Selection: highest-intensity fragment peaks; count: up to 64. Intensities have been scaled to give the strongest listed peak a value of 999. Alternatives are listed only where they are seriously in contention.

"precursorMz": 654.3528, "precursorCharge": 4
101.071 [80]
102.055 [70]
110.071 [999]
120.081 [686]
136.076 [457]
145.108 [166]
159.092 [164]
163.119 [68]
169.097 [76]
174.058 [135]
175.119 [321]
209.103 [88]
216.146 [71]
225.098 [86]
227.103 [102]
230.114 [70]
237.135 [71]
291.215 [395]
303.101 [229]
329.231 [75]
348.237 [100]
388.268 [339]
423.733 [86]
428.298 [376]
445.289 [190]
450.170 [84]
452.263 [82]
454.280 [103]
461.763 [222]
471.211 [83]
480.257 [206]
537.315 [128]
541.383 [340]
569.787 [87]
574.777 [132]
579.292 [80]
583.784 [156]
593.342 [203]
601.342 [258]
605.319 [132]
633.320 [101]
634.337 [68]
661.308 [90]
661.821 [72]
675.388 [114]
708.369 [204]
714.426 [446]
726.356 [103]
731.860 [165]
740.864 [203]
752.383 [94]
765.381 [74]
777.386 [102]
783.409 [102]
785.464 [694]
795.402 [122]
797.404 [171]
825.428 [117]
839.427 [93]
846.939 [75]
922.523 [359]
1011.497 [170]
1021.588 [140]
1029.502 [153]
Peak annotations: 175.12 y1 +R, 601.34 y5, 714.43 y6 +I, 785.46 y7 +A, 922.52 y8 +H, 461.76 y8(2+), 1021.59 y9 +V, 675.39 y13(2+), 216.15 b1 +(itraq4)-A, 480.26 b3 +TY, 593.34 b4 +L, 708.37 b5 +N(deam), 795.40 b6 +S, 1029.50 b8 +FS, 583.78 b9(2+) +H, 633.32 b10(2+) +V, 740.86 b13(2+) +GTG, 797.40 b14(2+) +I, 846.94 b15(2+) +V, 777.39 b6-H2O, 1011.50 b8-H2O, 574.78 b9-H2O(2+), 731.86 b13-H2O(2+), 452.26 a3, 209.10 internal HA, 225.10 internal SH, 237.14 internal HV, 110.07 immonium H, 120.08 immonium F, 136.08 immonium Y, 145.11 intact tag
Proposed sequence: (itraq4)-ATYLN(deam)SFSHVGTGIVHAINNVVR
Confidence: confident, 99%
Modified residues: an iTRAQ 4-plex tag on the N-terminus and deamidation on N5 | Chemical formula: C114[13C]3H184N33[15N]O34 | Theoretical neutral mass: 2613.3785 Da | Precursor error: +1.4 ppm | Explained intensity: 63% | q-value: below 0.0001 | Species: Mus musculus

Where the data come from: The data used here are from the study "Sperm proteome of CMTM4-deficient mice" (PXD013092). Sample organism: Mus musculus. Sample details: material: sperm; itraq mix: Cmtm4 knockout and wild type. The digesting enzyme was trypsin. The mass spectrometer was Q Exactive.